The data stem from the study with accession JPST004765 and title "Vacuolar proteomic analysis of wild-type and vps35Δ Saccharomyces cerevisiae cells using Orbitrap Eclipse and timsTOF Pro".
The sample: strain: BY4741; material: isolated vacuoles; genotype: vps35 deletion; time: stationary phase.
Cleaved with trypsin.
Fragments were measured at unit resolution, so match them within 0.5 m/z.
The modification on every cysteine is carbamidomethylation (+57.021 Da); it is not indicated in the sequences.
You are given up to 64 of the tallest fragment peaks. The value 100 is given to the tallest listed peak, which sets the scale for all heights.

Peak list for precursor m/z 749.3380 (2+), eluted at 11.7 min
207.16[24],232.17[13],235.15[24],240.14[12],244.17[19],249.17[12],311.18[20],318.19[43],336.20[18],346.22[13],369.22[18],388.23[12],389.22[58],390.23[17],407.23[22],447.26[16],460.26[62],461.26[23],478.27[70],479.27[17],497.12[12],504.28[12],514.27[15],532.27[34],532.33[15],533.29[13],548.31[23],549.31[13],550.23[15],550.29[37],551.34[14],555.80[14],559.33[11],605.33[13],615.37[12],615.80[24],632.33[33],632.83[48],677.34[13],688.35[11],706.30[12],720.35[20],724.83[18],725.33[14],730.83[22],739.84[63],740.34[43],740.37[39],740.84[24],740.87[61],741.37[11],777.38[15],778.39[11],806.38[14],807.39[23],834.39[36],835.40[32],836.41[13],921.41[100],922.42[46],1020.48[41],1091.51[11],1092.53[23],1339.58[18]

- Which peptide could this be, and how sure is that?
  SFTAAVDEETNADK
Conf.: confident
Not ruled out: none

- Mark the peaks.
  y4: 447.26
y5: 548.31
y6: 677.34
y7: 806.38
y8: 921.41
y9: 1020.48
y10: 1091.51
y12(2+): 632.33
b2: 235.15
b3: 336.20
b4: 407.23
b5: 478.27
y2-H2O: 244.17
b3-H2O: 318.19
b4-H2O: 389.22
b5-H2O: 460.26
b6-H2O: 559.33
a2: 207.16
precursor-H2O(2+): 739.84
b4-H2O M+1: 390.23
b5-H2O M+1: 461.26
b5 M+1: 479.27
y8 M+1: 922.42